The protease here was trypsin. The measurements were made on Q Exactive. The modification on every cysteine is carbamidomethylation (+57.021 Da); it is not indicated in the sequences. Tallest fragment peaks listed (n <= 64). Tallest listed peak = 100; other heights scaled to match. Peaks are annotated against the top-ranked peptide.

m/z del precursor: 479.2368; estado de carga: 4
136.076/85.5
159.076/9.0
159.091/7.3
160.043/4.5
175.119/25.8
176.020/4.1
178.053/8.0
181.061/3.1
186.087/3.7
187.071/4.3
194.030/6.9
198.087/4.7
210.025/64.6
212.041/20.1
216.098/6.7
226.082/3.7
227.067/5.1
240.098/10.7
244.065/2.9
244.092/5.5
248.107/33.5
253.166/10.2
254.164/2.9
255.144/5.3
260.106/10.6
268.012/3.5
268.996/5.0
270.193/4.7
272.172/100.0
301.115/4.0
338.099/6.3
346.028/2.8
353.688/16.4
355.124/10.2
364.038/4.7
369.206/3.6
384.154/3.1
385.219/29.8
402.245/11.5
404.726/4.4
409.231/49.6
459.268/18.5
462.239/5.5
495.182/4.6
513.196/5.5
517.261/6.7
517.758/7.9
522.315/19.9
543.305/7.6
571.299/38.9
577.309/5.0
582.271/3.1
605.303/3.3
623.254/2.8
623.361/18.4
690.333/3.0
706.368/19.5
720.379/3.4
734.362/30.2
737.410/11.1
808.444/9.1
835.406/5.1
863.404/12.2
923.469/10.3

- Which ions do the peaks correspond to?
  175.119 (y(1) +R); 272.172 (y(2) +P); 409.231 (y(3) +H); 522.315 (y(4) +L); 623.361 (y(5) +T); 737.410 (y(6) +N); 369.206 (y(6)++); 808.444 (y(7) +A); 404.726 (y(7)++); 923.469 (y(8) +D); 462.239 (y(8)++); 270.193 (b(2) +LR); 385.219 (b(3) +D); 571.299 (b(4) +W); 734.362 (b(5) +Y); 863.404 (b(6) +E); 254.164 (y(2)-H2O); 255.144 (y(2)-NH3); 720.379 (y(6)-NH3); 517.261 (y(9)-H2O++); 517.758 (y(9)-NH3++); 582.271 (y(10)-NH3++); 253.166 (b(2)-NH3); 543.305 (a(4)); 706.368 (a(5)); 835.406 (a(6)); 159.076 (internal DA-CO); 186.087 (internal AN); 187.071 (internal DA); 198.087 (internal NT-H2O); 216.098 (internal NT); 244.092 (internal QD); 301.115 (internal DAN); 136.076 (imm(Y)); 159.091 (imm(W))

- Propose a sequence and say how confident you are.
  LRDWYEQDANTLHPR
Confidence in the match: 99%

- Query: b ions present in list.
  b2, b3, b4, b5 and b6.

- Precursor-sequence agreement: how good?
  Calculated m/z: 479.2368; error: 0.0 ppm.